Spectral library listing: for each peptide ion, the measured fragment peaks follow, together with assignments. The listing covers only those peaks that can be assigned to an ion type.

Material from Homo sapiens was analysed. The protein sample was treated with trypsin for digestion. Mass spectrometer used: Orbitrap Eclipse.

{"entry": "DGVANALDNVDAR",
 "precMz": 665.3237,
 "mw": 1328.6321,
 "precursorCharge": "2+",
 "mass": [175.120, 246.155, 257.123, 272.124, 361.184, 440.178, 511.216, 528.245, 574.295, 689.320, 802.405, 873.441, 987.483, 1058.523],
 "relInt": [13, 35, 20, 47, 19, 16, 19, 22, 25, 71, 100, 49, 81, 86],
 "ion": ["y1", "y2", "int(ANA)", "b3", "y3", "b5-NH3", "b6-NH3", "b6", "y5", "y6", "y7", "y8", "y9", "y10"]}
Estimated confidence: confident, 99%

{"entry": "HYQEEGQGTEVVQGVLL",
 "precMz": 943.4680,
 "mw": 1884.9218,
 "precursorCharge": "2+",
 "mass": [186.087, 228.134, 245.186, 285.156, 571.232, 580.237, 629.773, 687.273, 771.849, 872.355, 1159.468, 1258.535, 1357.614, 1485.676],
 "relInt": [24, 11, 24, 38, 46, 17, 28, 14, 100, 28, 63, 86, 56, 19],
 "ion": ["int(GQ)", "int(VQ)", "y2", "int(VQG)", "b10-H2O++", "b10++", "b11++", "b5", "b14++", "b7", "b10", "b11", "b12", "b13"]}
Estimated confidence: confident, 99%

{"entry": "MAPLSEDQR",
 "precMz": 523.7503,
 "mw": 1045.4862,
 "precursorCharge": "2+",
 "mass": [86.096, 175.089, 175.118, 183.149, 203.084, 211.143, 303.178, 413.703, 422.712, 542.245, 634.279, 747.368, 844.417, 915.455],
 "relInt": [8, 27, 12, 37, 17, 21, 33, 8, 100, 17, 96, 44, 69, 9],
 "ion": ["immonium L/I", "a2", "y1", "int(PL-CO)", "b2", "int(PL)", "y2", "y7-H2O++", "y7++", "int(PLSED)", "y5", "y6", "y7", "y8"]}
Estimated confidence: confident, 99%